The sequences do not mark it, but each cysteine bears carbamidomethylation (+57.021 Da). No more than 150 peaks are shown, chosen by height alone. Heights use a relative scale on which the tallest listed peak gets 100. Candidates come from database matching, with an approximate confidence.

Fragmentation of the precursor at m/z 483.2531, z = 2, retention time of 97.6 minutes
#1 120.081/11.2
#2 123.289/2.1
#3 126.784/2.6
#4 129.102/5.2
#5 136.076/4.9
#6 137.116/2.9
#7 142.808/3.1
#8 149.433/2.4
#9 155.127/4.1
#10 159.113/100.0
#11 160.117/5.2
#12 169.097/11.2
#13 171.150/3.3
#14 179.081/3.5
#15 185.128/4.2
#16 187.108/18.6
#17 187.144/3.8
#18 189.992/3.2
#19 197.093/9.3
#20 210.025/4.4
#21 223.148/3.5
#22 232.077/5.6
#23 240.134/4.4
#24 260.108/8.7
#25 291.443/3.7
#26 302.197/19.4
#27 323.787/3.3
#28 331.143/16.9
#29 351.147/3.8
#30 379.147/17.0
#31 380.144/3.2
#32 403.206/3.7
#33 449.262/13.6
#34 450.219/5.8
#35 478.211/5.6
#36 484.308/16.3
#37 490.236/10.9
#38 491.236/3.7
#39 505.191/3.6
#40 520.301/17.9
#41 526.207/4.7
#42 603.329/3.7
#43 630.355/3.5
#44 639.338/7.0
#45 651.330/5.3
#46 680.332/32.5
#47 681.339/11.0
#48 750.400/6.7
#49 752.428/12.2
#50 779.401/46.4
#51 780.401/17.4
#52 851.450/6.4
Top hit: SVVCAFFK[+8.0142] (firm, 99%)
Modifications: a heavy SILAC label on K8
Molecular formula: C39[13C]6H68N8[15N]2O11S
Theoretical neutral mass: 964.4932 Da
Error: -1.6 ppm
Intensity explained: 69%
Bonds covered: 6 of 7
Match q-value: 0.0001
Protein: Zinc finger CCCH domain-containing protein 15 (ZC3H15, Q8WU90)
Location: 102-109
Species: Homo sapiens
Observed mass: 964.492 Da
Order not fixed by the main ion series: S1-V2
Ion assignments:
- Imm-F, 120.081
- y1-H2O, 137.116
- y1, 155.127
- a2, 159.113
- a2 isotope, 160.117
- b2-H2O, 169.097
- b2, 187.108
- CA internal, 232.077
- VC internal, 260.108
- y2, 302.197
- VCA internal, 331.143
- CAF internal, 379.147
- y3, 449.262
- VCAF internal, 478.211
- y4, 520.301
- y5, 680.332
- y5 isotope, 681.339
- y6, 779.401
- y6 isotope, 780.401

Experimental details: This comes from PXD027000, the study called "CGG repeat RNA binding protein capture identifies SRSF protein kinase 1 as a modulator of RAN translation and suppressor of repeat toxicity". The sample material stems from Homo sapiens. Conditions of this sample: strain: HEK293T; material: cells; extract: FLAG pull-down of PP7-tagged RNA. Proteins were cut into peptides with trypsin. Data were collected with HCD fragmentation on Orbitrap Fusion.